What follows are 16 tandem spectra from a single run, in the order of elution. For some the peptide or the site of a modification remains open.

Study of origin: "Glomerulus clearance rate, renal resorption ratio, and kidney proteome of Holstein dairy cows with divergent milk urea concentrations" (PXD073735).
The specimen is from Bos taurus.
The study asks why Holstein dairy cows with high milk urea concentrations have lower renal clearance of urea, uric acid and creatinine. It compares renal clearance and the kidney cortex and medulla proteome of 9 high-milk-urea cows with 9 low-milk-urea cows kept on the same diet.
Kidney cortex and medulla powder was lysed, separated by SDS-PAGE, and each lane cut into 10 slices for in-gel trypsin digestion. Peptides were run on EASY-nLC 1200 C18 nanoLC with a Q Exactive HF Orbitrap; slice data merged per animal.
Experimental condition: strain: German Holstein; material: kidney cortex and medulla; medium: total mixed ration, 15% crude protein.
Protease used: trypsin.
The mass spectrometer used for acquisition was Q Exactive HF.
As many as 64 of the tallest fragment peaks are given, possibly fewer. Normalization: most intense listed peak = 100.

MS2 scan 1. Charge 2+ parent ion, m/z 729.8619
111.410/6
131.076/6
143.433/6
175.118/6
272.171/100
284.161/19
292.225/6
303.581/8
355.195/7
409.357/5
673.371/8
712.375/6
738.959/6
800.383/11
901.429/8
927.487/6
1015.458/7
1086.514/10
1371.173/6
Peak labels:
175.118: y1
272.171: y2
800.383: y7
901.429: y8
1086.514: y10
284.161: b3-H2O
355.195: b4-H2O
Top candidate: LSTAANTGQIDDPR (prob. 0.90)
Backbone bonds with an ion: 5 of 13
Measured neutral mass: 1457.709 Da
Order not shown by the fragments: L1-A4, A5-N6, G8-D12

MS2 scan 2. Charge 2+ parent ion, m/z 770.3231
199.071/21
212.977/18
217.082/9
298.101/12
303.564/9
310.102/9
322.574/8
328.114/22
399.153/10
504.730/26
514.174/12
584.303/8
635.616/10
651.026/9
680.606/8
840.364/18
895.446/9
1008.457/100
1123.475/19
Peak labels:
840.364: y6
1008.457: y8
504.730: y8++
1123.475: y9
217.082: b2
199.071: b2-H2O
328.114: b3-H2O
399.153: b4-H2O
514.174: b5-H2O
Top candidate: ESEADPATC[+71.0371]DFQR (prob. 0.90)
Backbone bonds with an ion: 4 of 12
Measured neutral mass: 1538.632 Da
Order not shown by the fragments: E1-S2, E3-A4, P6-A7, T8-R13

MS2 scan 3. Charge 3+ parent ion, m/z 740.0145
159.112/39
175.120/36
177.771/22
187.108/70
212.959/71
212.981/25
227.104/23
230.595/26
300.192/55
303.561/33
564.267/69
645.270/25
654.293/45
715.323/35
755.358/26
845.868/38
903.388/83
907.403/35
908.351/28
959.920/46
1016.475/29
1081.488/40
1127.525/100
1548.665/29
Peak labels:
175.120: y1
755.358: y7
1127.525: y10
564.267: y10++
715.323: y13++
845.868: y15++
903.388: y16++
959.920: y17++
1016.475: y18++
187.108: b2
300.192: b3
159.112: a2
Top candidate: SVIIDC[+71.0371]SSSQPQFHNAGSNR (prob. 0.90)
Backbone bonds with an ion: 8 of 19
Measured neutral mass: 2217.022 Da
Order not shown by the fragments: S1-V2, C6-S7, S8-Q10, P11-F13, H14-N19

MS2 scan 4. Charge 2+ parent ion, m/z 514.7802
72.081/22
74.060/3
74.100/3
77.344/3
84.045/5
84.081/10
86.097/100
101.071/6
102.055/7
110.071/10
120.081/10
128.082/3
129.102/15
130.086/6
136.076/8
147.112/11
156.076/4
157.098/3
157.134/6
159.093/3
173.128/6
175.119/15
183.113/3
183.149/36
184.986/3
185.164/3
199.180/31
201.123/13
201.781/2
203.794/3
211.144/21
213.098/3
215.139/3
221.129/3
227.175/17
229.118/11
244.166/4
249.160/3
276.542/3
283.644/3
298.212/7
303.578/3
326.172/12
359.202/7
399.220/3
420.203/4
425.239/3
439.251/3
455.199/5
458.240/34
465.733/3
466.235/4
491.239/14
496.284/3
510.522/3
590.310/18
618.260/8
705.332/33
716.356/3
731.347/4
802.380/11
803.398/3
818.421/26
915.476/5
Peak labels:
175.119: y1
420.203: y3
491.239: y4
590.310: y5
705.332: y6
818.421: y7
915.476: y8
458.240: y8++
211.144: b2
439.251: b4
183.149: a2
201.123: internal LD-CO
229.118: internal LD
326.172: internal PLD
425.239: internal PLDV
72.081: immonium V
86.097: immonium L/I
Top candidate: LPLDVAC[+71.0371]AR (prob. 0.99)
Backbone bonds with an ion: 7 of 8
Measured neutral mass: 1027.546 Da
Order not shown by the fragments: C7-A8

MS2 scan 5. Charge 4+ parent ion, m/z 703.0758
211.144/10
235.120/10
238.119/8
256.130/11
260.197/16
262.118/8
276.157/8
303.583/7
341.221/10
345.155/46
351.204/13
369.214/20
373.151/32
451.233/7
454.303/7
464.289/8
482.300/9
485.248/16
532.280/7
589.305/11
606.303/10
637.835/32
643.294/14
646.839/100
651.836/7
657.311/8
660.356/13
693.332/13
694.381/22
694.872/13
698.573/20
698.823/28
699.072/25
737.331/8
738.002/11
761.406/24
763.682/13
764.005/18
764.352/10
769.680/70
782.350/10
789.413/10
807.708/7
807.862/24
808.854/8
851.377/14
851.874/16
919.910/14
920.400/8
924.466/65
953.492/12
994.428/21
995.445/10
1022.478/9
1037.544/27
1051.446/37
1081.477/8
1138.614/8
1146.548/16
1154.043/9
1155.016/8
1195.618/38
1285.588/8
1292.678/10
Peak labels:
276.157: y2
782.350: y6
994.428: y8
1051.446: y9
1285.588: y11
643.294: y11++
807.862: y14++
851.377: y15++
919.910: y16++
737.331: y21+++
1154.043: y22++
769.680: y22+++
646.839: b14++
764.352: y6-H2O
373.151: b4-NH3
485.248: b5-H2O
953.492: b11-H2O
589.305: b13-H2O++
698.573: prec-H2O++++
698.823: prec-NH3++++
262.118: internal GGF
699.072: prec-NH3++++ isotope
851.874: y15++ isotope
Top candidate: QGGFLPGGGSLHSPMTPHGPDANC[+71.0371]FEK (prob. 0.90)
Backbone bonds with an ion: 11 of 26
Measured neutral mass: 2808.274 Da
Order not shown by the fragments: Q1-L5, G7-L11, M15-T16, P17-H18, P20-D21, A22-F25, E26-K27
Further peaks fit a co-eluting peptide: LPGTIYTAAEEIK/2 at m/z 703.38, with b2 211.144, y2 260.197, b4 369.214, b5 482.300, y6 660.356, y7 761.406, y12 1292.678

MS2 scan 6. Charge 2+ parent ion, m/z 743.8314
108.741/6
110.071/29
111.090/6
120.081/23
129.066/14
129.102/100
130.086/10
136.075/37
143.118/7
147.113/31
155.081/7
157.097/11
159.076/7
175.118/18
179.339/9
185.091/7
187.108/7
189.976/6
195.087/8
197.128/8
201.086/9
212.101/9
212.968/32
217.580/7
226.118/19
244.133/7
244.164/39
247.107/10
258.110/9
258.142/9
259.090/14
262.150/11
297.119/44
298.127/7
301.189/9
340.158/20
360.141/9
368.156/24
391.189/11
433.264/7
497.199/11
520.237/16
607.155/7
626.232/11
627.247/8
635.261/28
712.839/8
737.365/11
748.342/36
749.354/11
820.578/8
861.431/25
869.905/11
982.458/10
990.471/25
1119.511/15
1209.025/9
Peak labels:
175.118: y1
262.150: y2
391.189: y3
520.237: y4
635.261: y5
748.342: y6
861.431: y7
990.471: y8
1119.511: y9
297.119: b3
368.156: b4
497.199: b5
626.232: b6
212.101: a2
340.158: a4
258.110: internal GAE
Top candidate: [-17.0265]-QQGAEELLDEESR (prob. 0.90)
Backbone bonds with an ion: 10 of 12
Measured neutral mass: 1485.648 Da
Order not shown by the fragments: Q1-G3

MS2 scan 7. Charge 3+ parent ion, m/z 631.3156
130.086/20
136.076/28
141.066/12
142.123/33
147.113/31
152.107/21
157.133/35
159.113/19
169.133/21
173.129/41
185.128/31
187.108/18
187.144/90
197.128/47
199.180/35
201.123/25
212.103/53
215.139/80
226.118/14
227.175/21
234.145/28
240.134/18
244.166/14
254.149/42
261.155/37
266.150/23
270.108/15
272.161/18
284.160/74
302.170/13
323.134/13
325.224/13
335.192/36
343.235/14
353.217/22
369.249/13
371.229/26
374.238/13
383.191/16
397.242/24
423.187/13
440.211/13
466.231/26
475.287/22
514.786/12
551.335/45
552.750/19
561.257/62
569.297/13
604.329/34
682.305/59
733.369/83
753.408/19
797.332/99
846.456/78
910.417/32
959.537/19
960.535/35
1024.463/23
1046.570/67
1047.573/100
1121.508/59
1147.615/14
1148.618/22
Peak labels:
147.113: y1
234.145: y2
335.192: y3
466.231: y4
682.305: y6
797.332: y7
910.417: y8
1024.463: y9
1121.508: y10
561.257: y10++
185.128: b2
272.161: b3
371.229: b4
130.086: y1-NH3
552.750: y10-NH3++
254.149: b3-H2O
353.217: b4-H2O
753.408: b8-H2O
157.133: a2
244.166: a3
343.235: a4
440.211: internal PNLD
Top candidate: LASVLGTEPNLDSEMTSK (prob. 0.99)
Backbone bonds with an ion: 12 of 17
Measured neutral mass: 1890.925 Da
Order not shown by the fragments: L1-A2, L5-E8, S13-E14
Further peaks fit a co-eluting peptide: LTSLLEETLNK/2 at m/z 630.86, with b2 215.139, y2 261.155, b3 302.170, y3 374.238, y4 475.287, y5 604.329, y6 733.369, y7 846.456, y8 959.537, y9 1046.570, y10 1147.615

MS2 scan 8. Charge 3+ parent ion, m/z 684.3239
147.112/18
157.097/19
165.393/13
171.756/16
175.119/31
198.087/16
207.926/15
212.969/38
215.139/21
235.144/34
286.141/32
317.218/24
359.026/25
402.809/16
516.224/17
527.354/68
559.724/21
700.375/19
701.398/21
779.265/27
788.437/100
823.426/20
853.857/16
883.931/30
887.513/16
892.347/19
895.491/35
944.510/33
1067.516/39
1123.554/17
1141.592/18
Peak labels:
147.112: y1
317.218: y3
527.354: y5
701.398: y6
788.437: y7
887.513: y8
944.510: y9
779.265: b7
892.347: b8
1141.592: y12-H2O
157.097: internal GV
Top candidate: DPDGYC[+71.0371]GLGGTGVSC[+71.0371]PLGIK (prob. 0.90)
Backbone bonds with an ion: 9 of 19
Measured neutral mass: 2049.950 Da
Order not shown by the fragments: D1-G7, G9-T11, P16-L17, G18-I19

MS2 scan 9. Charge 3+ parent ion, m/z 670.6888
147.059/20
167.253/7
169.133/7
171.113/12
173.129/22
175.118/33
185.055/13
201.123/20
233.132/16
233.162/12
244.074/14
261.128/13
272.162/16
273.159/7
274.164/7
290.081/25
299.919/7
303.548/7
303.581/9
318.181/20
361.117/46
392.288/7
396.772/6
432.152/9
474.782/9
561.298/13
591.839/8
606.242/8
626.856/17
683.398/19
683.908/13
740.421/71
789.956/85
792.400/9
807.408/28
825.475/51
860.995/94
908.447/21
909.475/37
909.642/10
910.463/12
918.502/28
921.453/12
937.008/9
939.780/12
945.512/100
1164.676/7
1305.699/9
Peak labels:
175.118: y1
626.856: y11++
683.398: y12++
740.421: y13++
789.956: y14++
825.475: y15++
860.995: y16++
918.502: y17++
290.081: b2
361.117: b3
432.152: b4
909.475: b17-H2O++
147.059: a1
171.113: internal AV
Top candidate: C[+71.0371]DAAVNLAGENILNPLRR (prob. 0.90)
Backbone bonds with an ion: 8 of 17
Measured neutral mass: 2009.045 Da
Order not shown by the fragments: A8-R17

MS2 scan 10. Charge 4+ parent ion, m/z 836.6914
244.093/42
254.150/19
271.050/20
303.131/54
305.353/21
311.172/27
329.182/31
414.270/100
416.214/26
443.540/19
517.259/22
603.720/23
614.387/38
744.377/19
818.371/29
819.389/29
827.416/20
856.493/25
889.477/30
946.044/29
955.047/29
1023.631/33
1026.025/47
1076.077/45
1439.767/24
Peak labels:
414.270: y4
614.387: y6
856.493: y8
1439.767: y14
303.131: b3
416.214: b4
517.259: b5
946.044: y19-NH3++
311.172: internal TNI-H2O
329.182: internal TNI
Top candidate: STNITVDSGGFDELGGLLKPTVASQNQSLPVAK (prob. 0.60) / something unlisted (prob. 0.40)
Measured neutral mass: 3342.736 Da

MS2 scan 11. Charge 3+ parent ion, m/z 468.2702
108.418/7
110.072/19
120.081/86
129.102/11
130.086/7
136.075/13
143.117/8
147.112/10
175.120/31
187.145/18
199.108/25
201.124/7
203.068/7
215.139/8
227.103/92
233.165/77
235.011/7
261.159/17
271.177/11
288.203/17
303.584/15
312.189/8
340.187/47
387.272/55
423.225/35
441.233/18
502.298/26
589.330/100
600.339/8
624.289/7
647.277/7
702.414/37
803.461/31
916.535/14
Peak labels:
175.120: y1
288.203: y2
387.272: y3
502.298: y4
589.330: y5
702.414: y6
803.461: y7
261.159: b2
600.339: b5
271.177: y2-NH3
233.165: a2
187.145: internal IT-CO
199.108: internal PE-CO
201.124: internal IS
203.068: internal SD
215.139: internal IT
227.103: internal PE
340.187: internal IPE
441.233: internal PEIT
120.081: immonium F
Top candidate: FIPEITISDVLR (prob. 0.99)
Backbone bonds with an ion: 8 of 11
Measured neutral mass: 1401.789 Da
Order not shown by the fragments: F1-I2, P3-I5

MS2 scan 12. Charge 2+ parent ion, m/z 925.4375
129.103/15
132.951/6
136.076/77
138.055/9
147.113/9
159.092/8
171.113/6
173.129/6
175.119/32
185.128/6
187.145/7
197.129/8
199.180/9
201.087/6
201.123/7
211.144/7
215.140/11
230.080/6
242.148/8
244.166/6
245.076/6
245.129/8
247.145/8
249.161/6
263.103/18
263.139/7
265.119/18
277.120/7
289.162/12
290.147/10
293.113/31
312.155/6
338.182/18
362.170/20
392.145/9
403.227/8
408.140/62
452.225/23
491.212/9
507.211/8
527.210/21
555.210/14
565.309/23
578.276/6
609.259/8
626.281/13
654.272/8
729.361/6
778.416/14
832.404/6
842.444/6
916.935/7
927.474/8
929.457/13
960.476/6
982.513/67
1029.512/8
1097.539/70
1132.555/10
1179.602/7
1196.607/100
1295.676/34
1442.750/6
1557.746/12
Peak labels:
175.119: y1
289.162: y2
452.225: y3
565.309: y4
778.416: y6
982.513: y8
1097.539: y9
1196.607: y10
1295.676: y11
1442.750: y12
293.113: b2
408.140: b3
555.210: b4
654.272: b5
265.119: a2
626.281: a5
916.935: prec-NH3++
245.076: internal ED
247.145: internal FV
263.103: internal DF
362.170: internal DFV
392.145: internal EDF
491.212: internal EDFV
136.076: immonium Y
Top candidate: YEDFVVDGFNVLYNR (prob. 0.99)
Backbone bonds with an ion: 11 of 14
Measured neutral mass: 1848.860 Da
Order not shown by the fragments: Y1-E2, G8-F9, N10-V11

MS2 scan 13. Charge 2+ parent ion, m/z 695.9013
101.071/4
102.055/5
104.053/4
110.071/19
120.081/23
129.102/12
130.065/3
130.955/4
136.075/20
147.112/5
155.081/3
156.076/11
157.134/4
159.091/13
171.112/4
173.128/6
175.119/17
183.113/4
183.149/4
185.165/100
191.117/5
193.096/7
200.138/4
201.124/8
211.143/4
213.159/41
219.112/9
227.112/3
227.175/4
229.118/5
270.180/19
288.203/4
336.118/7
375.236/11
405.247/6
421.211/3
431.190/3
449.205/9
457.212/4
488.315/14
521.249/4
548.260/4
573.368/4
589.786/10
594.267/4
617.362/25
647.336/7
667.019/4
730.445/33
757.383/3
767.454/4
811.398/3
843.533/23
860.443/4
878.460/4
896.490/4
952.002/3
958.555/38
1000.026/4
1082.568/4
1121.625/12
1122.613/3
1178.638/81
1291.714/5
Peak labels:
175.119: y1
288.203: y2
375.236: y3
488.315: y4
617.362: y5
730.445: y6
843.533: y7
958.555: y8
1121.625: y9
1178.638: y10
1291.714: y11
213.159: b2
270.180: b3
185.165: a2
171.112: internal LG
173.128: internal LS-CO
183.113: internal LS-H2O
201.124: internal LS
227.175: internal LL
229.118: internal DL
336.118: internal GYD
449.205: internal LGYD
102.055: immonium E
136.075: immonium Y
Top candidate: VLGYDLLELSLR (prob. 0.99)
Backbone bonds with an ion: 11 of 11
Measured neutral mass: 1389.788 Da
Order not shown by the fragments: none

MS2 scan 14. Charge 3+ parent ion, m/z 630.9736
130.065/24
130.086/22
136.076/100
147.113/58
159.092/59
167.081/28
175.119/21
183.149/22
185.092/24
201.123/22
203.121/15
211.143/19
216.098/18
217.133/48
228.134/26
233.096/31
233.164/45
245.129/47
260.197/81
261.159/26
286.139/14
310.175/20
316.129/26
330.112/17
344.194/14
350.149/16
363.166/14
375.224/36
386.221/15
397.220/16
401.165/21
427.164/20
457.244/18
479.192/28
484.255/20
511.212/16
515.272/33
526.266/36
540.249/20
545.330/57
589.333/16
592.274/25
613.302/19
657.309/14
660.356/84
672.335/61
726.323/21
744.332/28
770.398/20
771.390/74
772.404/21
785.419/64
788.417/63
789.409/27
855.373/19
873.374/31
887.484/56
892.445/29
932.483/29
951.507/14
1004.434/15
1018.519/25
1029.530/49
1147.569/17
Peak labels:
147.113: y1
260.197: y2
375.224: y3
545.330: y5
660.356: y6
788.417: y7
887.484: y8
1018.519: y9
1147.569: y10
772.404: y13++
744.332: b6
873.374: b7
1004.434: b8
130.086: y1-NH3
770.398: y7-H2O
771.390: y7-NH3
330.112: b3-H2O
427.164: b4-H2O
540.249: b5-H2O
726.323: b6-H2O
855.373: b7-H2O
233.096: a2
167.081: internal SP-H2O
183.149: internal PL-CO
185.092: internal SP
211.143: internal PL
228.134: internal VQ
286.139: internal DGI
316.129: internal WE
401.165: internal DGID
484.255: internal SPLW
526.266: internal PLWE
657.309: internal PLWEM
159.092: immonium W
Top candidate: EMSPLWEMVQDGIDLK (prob. 0.99)
Backbone bonds with an ion: 10 of 15
Measured neutral mass: 1889.899 Da
Order not shown by the fragments: E1-S3, P4-W6, G12-I13
Further peaks fit a co-eluting peptide: IFTLNLSAPFISQFYK/3 at m/z 630.35, with b2 261.159, y2 310.175, y3 457.244, b5 589.333, y5 672.335, y6 785.419, y7 932.483

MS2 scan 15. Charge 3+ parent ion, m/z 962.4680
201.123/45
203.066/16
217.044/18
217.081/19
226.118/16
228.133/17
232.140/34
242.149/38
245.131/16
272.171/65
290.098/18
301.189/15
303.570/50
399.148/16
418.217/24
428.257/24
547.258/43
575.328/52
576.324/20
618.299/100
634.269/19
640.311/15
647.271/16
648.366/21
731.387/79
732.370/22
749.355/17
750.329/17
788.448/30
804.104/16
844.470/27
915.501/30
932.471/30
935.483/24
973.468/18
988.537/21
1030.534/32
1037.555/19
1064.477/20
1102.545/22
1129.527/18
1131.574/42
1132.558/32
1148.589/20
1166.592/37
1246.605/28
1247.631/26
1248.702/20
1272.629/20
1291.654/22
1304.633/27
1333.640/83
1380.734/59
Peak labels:
232.140: y2
418.217: y3
547.258: y4
618.299: y5
731.387: y6
844.470: y7
915.501: y8
1030.534: y9
1131.574: y10
1246.605: y11
1333.640: y12
203.066: b2
290.098: b3
750.329: b7
Top candidate: SDSLSPYTTWLSTISDTDALLAEWGR (prob. 0.99)
Backbone bonds with an ion: 14 of 25
Measured neutral mass: 2884.382 Da
Order not shown by the fragments: S1-D2, L4-Y7, T8-I14, G25-R26

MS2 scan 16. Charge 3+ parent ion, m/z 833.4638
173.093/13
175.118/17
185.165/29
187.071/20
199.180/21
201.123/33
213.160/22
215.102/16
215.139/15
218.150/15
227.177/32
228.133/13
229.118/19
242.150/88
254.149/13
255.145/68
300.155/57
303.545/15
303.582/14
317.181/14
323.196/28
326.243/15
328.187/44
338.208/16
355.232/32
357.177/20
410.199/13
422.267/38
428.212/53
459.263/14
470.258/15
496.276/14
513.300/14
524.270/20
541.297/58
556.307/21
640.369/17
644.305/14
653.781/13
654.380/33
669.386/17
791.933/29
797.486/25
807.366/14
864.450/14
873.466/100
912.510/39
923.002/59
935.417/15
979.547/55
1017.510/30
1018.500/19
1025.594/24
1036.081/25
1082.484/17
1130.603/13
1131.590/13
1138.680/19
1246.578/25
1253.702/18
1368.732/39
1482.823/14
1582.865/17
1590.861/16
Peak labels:
255.145: y2
556.307: y5
669.386: y6
797.486: y7
912.510: y8
1025.594: y9
513.300: y9++
1138.680: y10
1253.702: y11
1368.732: y12
1582.865: y14
791.933: y14++
873.466: y15++
923.002: y16++
979.547: y17++
1036.081: y18++
187.071: b2
300.155: b3
428.212: b4
541.297: b5
654.380: b6
410.199: b4-H2O
524.270: b5-NH3
185.165: internal LV-CO
199.180: internal LL-CO
201.123: internal LS
213.160: internal LV
215.139: internal TI
227.177: internal LL
229.118: internal DI
242.150: internal IQ
326.243: internal LLV
355.232: internal IQL
357.177: internal DIQ
470.258: internal DIQL
Top candidate: ADIQLLVYTIDDLIDKLSTIVH (prob. 0.99)
Backbone bonds with an ion: 16 of 21
Measured neutral mass: 2497.370 Da
Order not shown by the fragments: A1-D2, T9-I10, S18-I20, V21-H22